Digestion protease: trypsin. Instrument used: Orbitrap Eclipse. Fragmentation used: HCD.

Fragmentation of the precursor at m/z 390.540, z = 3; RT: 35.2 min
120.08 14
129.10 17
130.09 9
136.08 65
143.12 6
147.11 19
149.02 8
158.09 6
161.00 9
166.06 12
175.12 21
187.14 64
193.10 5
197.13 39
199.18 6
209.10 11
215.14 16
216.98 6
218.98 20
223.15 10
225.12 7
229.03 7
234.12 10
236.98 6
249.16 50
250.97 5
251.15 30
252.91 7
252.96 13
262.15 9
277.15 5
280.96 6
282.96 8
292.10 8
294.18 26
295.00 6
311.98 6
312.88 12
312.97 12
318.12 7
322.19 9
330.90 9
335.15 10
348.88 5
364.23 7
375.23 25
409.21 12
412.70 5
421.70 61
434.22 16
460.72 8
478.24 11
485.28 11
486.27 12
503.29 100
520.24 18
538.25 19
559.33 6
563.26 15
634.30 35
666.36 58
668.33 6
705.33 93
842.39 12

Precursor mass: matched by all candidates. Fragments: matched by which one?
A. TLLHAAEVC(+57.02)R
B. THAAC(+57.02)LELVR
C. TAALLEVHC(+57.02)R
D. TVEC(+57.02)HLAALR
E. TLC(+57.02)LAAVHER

(A)

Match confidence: near certain
Peak identities:
158.09: y1-NH3
175.12: y1
187.14: a2
197.13: b2-H2O
215.14: b2
318.12: y2-NH3
322.19: int LHA
335.15: y2
364.23: int LLH
412.70: y7-H2O++
421.70: y7++
434.22: y3
478.24: y8++
563.26: y4
634.30: y5
705.33: y6
842.39: y7